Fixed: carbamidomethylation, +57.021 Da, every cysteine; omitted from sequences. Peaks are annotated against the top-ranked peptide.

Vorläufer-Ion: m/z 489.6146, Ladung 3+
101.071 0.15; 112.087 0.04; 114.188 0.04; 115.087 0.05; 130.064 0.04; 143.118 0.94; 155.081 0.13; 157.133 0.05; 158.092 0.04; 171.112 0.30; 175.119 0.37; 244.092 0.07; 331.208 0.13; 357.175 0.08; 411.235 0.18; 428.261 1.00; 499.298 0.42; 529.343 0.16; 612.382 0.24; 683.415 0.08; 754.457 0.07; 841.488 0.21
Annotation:
immonium Q 101.071
immonium R-NH3 112.087
a2 143.118
internal-PG 155.081
y1-NH3 158.092
b2 171.112
y1 175.119
internal-DQ 244.092
y3 331.208
internal-LDQ 357.175
y4-NH3 411.235
y4 428.261
y5 499.298
y6 612.382
y7 683.415
y8 754.457
y9 841.488
Best match: GILDQVSAALAPGVR, probability 99%
Modifications: none; Chemical formula: C64H111N19O20; Calculated mass: 1465.8253 Da; Mass error: -2.3 ppm; Intensity explained: 93%; Cleavages seen: 9 of 14; Precursor neutral mass: 1465.822 Da

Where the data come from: This one is from Microbacterium sp. The sample: strain: HG3. For digestion, trypsin was used. Acquisition instrument: Q Exactive HF.